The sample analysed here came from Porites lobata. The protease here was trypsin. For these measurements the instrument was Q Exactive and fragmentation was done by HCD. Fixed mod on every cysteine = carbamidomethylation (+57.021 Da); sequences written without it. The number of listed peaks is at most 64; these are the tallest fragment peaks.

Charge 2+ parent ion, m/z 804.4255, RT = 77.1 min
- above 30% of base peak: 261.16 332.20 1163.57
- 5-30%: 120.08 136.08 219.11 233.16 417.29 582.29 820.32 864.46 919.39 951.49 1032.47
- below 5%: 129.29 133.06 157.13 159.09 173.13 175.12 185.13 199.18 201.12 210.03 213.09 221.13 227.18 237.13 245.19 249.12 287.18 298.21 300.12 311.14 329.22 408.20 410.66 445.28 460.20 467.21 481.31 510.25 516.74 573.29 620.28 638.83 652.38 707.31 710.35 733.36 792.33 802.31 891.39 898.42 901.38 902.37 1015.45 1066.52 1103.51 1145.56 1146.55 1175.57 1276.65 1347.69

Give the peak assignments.
120.08 imm. F, 157.13 internal-AL-CO, 185.13 internal-AL, 213.09 internal-PD, 219.11 internal-FA, 227.18 y2-H2O, 233.16 a2, 237.13 internal-HV, 245.19 y2, 261.16 b2, 300.12 internal-PDS, 332.20 b3, 408.20 internal-GNHV, 417.29 a4, 445.28 b4, 481.31 y4, 573.29 y11-H2O(2+), 582.29 y11(2+), 620.28 internal-PDGNHV, 638.83 y12(2+), 652.38 y6, 864.46 y8, 951.49 y9, 1066.52 y10, 1145.56 y11-H2O, 1146.55 y11-NH3, 1163.57 y11, 1276.65 y12, 1347.69 y13

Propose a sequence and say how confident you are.
1) IFALPDSPDGNHVLL - 0.99